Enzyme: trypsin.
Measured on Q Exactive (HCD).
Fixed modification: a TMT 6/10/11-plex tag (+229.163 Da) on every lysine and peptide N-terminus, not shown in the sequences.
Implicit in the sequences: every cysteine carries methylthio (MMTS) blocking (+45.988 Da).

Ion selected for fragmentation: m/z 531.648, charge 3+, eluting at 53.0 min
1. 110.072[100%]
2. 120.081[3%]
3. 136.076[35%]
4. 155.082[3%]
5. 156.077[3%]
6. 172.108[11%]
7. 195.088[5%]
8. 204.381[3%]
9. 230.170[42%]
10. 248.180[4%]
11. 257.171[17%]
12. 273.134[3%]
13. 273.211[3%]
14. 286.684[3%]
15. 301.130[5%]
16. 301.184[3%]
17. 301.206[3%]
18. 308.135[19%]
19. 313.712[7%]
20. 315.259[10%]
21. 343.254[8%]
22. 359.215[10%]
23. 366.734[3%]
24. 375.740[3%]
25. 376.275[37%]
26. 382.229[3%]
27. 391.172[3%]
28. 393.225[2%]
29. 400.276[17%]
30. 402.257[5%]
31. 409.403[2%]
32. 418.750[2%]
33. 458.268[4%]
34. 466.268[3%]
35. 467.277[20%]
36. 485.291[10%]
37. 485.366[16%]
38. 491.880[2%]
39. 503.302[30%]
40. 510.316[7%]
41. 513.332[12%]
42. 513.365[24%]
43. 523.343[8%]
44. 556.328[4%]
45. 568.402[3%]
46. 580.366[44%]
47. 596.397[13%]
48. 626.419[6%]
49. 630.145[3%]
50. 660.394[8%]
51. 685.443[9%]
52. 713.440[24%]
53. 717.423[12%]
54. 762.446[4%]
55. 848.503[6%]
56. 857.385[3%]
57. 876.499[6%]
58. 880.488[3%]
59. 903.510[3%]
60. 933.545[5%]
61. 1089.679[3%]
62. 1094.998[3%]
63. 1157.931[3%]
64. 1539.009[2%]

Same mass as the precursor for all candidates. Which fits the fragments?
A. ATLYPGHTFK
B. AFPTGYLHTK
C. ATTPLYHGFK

C

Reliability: very strong, 99%
Interpreted peaks:
y1 +K	376.275
y2 +F	523.343
y3 +G	580.366
y4 +H	717.423
y4^2+	359.215
y5 +Y	880.488
b1 +A	301.206
b2 +T	402.257
b3 +T	503.302
b5 +PL	713.440
b6 +Y	876.499
b3-H2O	485.291
a1	273.211
a5	685.443
a6	848.503
int(HG)	195.088
int(YH-CO)	273.134
int(YH)	301.130
imm(H)	110.072
imm(F)	120.081
imm(Y)	136.076
intact tag	230.170